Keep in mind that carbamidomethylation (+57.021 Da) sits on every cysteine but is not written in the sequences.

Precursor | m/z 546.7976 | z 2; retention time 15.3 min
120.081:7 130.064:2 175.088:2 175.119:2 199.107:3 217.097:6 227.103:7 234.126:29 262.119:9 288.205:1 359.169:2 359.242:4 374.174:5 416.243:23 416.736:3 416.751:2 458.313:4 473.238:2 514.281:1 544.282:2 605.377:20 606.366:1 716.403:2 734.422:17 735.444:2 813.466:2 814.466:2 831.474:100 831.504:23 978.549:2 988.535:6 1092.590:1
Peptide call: NFPEFVALR - 0.99
Modifications: none; Intensity explained: 83%
Ion assignments:
ion	m/z
imm F	120.081
y1	175.119
internal PE-CO	199.107
internal PE	227.103
a2	234.126
b2	262.119
y2	288.205
b3	359.169
y3	359.242
internal FPE	374.174
y7++	416.243
y4	458.313
internal PEFV	473.238
internal PEFVA	544.282
y5	605.377
y6-H2O	716.403
y6	734.422
y7-H2O	813.466
y7	831.474
y8	978.549
precursor	1092.590

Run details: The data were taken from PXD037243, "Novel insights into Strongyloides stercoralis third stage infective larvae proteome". The sample was obtained from Strongyloides stercoralis. Experimental condition: material: infective third-stage larvae (iL3); time: 3 days agar plate culture; extract: RapiGest SF in TEAB lysate, tryptic digest. Protease used: trypsin. The instrument used was TripleTOF 5600.